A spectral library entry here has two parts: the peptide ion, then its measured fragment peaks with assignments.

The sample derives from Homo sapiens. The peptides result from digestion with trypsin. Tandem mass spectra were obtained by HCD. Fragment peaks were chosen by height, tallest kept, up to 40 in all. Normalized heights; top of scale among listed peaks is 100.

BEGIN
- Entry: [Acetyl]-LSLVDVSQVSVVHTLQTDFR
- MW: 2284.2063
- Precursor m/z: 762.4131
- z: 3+
|mz|Height|ion|
|:---|:---|:---|
|128.107|64|a1|
|173.128|8|internal-SL-CO|
|197.128|12||
|201.124|9|internal-SL|
|207.112|16||
|215.102|8|internal-VD|
|215.139|37|a2|
|216.097|9|internal-SQ|
|225.123|78|b2-H2O|
|243.133|58|b2|
|310.213|10||
|320.197|11||
|322.186|51|y2|
|328.187|8|internal-LVD|
|338.206|76|b3-H2O|
|356.217|32|b3|
|430.192|8|internal-DVSQ|
|455.289|9|b4|
|509.259|9|y8 2+|
|529.262|12||
|570.309|23|b5|
|651.840|19|y11 2+|
|701.374|11|y12 2+|
|756.891|11|y13-NH3 2+|
|765.405|13|y13 2+|
|808.922|61|y14 2+|
|858.456|33|y15 2+|
|872.495|9||
|880.450|24|y7|
|906.966|11|y16-H2O 2+|
|915.968|100|y16 2+|
|965.503|74|y17 2+|
|1017.509|53|y8|
|1022.043|30|y18 2+|
|1065.556|16|y19 2+|
|1116.575|35|y9|
|1215.635|13|y10|
|1302.677|54|y11|
|1401.743|16|y12|
|1617.823|9||
END
Chance of being right: 99%